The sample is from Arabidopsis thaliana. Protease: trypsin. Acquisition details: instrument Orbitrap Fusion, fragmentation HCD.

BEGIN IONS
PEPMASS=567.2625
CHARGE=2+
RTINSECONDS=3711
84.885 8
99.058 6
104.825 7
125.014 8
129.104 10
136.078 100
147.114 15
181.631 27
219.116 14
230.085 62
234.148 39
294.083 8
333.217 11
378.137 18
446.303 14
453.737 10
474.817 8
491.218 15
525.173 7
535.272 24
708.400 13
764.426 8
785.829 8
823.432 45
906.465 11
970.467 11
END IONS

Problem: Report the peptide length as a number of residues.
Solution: It has 9 residues.

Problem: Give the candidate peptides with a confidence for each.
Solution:
1. YM[+15.9949]DFDLVSK: 99%

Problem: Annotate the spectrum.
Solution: y1-18 129.104, Imm-Y 136.078, y1 147.114, y2 234.148, y3 333.217, DFD internal 378.137, y4 446.303, DFDL internal 491.218, M[+15.9949]DFD internal 525.173, precursor-64^2+ 535.272, y6 708.400, y7 823.432, y8-64 906.465, y8 970.467

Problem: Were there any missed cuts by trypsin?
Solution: There are none.

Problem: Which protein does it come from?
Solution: 26S proteasome non-ATPase regulatory subunit 6 homolog (RPN7, Q93Y35), residues 149 to 157.

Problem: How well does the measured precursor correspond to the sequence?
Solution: Referenced to the computed m/z of 567.2628, the error is -0.5 ppm.